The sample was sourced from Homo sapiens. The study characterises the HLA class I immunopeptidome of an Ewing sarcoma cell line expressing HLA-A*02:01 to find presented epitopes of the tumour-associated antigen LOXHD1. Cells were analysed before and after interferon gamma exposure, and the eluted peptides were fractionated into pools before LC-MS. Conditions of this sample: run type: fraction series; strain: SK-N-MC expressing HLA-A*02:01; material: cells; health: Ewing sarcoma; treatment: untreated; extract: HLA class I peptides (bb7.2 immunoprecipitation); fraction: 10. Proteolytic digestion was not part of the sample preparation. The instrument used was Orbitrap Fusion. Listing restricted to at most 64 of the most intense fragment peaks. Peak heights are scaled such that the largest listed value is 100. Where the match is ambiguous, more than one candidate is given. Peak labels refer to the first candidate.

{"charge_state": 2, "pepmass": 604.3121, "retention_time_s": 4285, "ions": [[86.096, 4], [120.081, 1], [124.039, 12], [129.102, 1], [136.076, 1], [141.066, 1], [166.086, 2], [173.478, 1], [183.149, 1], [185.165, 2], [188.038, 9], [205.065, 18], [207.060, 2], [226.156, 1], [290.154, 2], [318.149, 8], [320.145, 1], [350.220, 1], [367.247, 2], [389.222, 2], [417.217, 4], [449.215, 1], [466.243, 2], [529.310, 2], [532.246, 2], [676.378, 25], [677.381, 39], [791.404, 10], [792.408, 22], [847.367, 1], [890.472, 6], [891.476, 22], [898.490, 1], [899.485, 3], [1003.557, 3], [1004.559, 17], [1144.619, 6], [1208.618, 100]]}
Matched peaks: 166.086 (y1) | 466.243 (y4) | 676.378 (y6) | 791.404 (y7) | 890.472 (y8) | 1003.557 (y9) | 205.065 (b2) | 318.149 (b3) | 417.217 (b4) | 532.246 (b5) | 898.490 (b8) | 449.215 (y4-NH3) | 141.066 (b2-CH4SO) | 290.154 (a3) | 389.222 (a4) | 367.247 (int(PLR)) | 86.096 (imm. L/I) | 120.081 (imm. F)
ID: GM[+15.9949]IVDPLRSGF
Match confidence: very high, 99%
Other possibilities: n/a
Modifications: oxidation on M2; Calculated monoisotopic mass: 1206.6067 Da; Mass error: +2.4 ppm; Bond coverage: 7 of 10; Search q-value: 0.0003; Observed mass: 1206.610 Da